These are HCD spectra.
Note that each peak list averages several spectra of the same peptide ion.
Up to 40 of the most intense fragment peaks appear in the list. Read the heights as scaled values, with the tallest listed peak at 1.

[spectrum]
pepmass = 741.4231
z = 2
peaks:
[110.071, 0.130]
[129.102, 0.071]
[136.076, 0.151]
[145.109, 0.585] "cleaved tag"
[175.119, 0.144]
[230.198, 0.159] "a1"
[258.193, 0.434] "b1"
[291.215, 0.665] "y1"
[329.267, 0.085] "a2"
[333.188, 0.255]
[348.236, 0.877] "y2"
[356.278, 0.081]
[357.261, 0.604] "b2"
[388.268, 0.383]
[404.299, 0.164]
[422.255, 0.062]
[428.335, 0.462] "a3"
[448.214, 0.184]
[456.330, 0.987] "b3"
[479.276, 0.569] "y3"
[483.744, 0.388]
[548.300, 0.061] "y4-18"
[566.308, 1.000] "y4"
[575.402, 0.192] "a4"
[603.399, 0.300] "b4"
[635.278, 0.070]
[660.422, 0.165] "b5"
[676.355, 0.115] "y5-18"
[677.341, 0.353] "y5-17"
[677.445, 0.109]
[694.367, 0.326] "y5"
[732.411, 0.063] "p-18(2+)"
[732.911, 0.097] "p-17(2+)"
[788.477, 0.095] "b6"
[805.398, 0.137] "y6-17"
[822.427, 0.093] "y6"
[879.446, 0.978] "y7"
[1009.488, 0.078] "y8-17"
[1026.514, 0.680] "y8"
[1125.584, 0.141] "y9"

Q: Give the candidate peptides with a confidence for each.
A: (itraq4)-LVVFGQQSMGK(itraq4) [99%]

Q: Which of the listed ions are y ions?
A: y1, y2, y3, y4, y5, y6, y7, y8 and y9.

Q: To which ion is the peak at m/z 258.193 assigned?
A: The signal at m/z 258.193 corresponds to b1, namely the first residue (L), charge 1+.